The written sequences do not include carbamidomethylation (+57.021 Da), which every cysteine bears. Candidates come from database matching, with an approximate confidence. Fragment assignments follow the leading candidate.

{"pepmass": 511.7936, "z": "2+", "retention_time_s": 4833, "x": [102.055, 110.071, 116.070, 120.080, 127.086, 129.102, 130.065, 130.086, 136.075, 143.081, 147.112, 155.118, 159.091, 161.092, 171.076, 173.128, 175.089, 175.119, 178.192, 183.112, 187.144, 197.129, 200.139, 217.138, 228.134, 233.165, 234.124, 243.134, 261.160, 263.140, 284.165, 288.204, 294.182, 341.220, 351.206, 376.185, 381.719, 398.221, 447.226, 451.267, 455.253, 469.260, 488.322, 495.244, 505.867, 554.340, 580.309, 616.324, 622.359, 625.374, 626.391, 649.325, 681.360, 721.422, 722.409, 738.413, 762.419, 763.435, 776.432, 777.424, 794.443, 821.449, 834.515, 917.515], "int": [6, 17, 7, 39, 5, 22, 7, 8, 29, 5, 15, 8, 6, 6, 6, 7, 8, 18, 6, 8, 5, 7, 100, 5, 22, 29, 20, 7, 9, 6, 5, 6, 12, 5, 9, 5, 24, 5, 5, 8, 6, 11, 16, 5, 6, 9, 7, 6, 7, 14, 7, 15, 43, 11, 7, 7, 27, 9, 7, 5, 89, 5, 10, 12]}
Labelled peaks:
147.112  y1 +K
294.182  y2 +F
554.340  y4 +LF
625.374  y5 +A
762.419  y6 +H
381.719  y6²⁺
455.253  y7²⁺ +F
261.160  b2 +LF
398.221  b3 +H
469.260  b4 +A
129.102  y1-H2O
130.086  y1-NH3
233.165  a2
110.071  immonium H
120.080  immonium F
Peptide call: LFHALFFK
ID confidence: almost certain
PTMs: none
Formula: C54H75N11O9
Calculated monoisotopic mass: 1021.5749 Da
Protein's organism: Homo sapiens
Precursor neutral mass: 1021.573 Da
Probable second peptide in the scan: NILTEIYR (2+), giving y1 175.119, b2 228.134, b3 341.220, y3 451.267, y4 580.309, y5 681.360, y6 794.443

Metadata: The specimen is from Homo sapiens. The sample: material: retinal pigment epithelium, organelle-enriched fraction; clinical group: no AMD (Minnesota Grading System stage 1). Cleavage enzyme: trypsin. The instrument was Orbitrap Fusion Lumos.